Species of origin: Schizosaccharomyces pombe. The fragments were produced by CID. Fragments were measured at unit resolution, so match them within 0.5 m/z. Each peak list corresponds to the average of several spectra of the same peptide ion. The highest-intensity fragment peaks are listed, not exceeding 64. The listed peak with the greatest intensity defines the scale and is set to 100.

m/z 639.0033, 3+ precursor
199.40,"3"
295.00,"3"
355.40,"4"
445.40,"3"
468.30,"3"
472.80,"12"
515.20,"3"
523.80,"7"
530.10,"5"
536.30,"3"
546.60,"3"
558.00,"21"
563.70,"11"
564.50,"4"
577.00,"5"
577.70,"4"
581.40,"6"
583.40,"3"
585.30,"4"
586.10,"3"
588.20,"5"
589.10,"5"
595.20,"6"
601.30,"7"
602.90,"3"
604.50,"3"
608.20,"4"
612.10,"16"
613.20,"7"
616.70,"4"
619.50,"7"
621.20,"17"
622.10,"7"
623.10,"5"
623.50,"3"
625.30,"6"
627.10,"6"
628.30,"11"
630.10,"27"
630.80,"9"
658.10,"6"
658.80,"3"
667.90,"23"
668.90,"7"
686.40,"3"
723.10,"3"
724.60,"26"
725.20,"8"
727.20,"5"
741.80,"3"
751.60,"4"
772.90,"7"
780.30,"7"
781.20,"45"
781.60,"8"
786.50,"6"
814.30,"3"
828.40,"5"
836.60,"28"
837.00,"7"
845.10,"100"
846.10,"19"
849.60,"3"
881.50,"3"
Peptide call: ILQLLC(cam)ETSANHSTSLK
ID confidence: almost certain
Modifications: carbamidomethylation on C6 | Elemental formula: C81H139N23O28S | Calculated mass: 1913.9881 Da | Explained intensity: 39% | Cleavages seen: 6 of 16 | Protein's organism: Schizosaccharomyces pombe
Labelled peaks:
199.40,"3" [none]
295.00,"3" [none]
355.40,"4" [none]
445.40,"3" [none]
468.30,"3" [b4]
472.80,"12" [y9++]
515.20,"3" [none]
523.80,"7" [none]
530.10,"5" [none]
536.30,"3" [none]
546.60,"3" [none]
558.00,"21" [none]
563.70,"11" [y15+++]
564.50,"4" [none]
577.00,"5" [none]
577.70,"4" [none]
581.40,"6" [b5]
583.40,"3" [none]
585.30,"4" [none]
586.10,"3" [none]
588.20,"5" [none]
589.10,"5" [none]
595.20,"6" [none]
601.30,"7" [none]
602.90,"3" [none]
604.50,"3" [none]
608.20,"4" [none]
612.10,"16" [none]
613.20,"7" [none]
616.70,"4" [none]
619.50,"7" [none]
621.20,"17" [none]
622.10,"7" [none]
623.10,"5" [none]
623.50,"3" [none]
625.30,"6" [none]
627.10,"6" [none]
628.30,"11" [none]
630.10,"27" [none]
630.80,"9" [none]
658.10,"6" [none]
658.80,"3" [none]
667.90,"23" [y12++]
668.90,"7" [none]
686.40,"3" [none]
723.10,"3" [none]
724.60,"26" [y13++]
725.20,"8" [none]
727.20,"5" [none]
741.80,"3" [none]
751.60,"4" [none]
772.90,"7" [none]
780.30,"7" [none]
781.20,"45" [y14++]
781.60,"8" [none]
786.50,"6" [y7]
814.30,"3" [none]
828.40,"5" [none]
836.60,"28" [none]
837.00,"7" [none]
845.10,"100" [y15++]
846.10,"19" [none]
849.60,"3" [none]
881.50,"3" [none]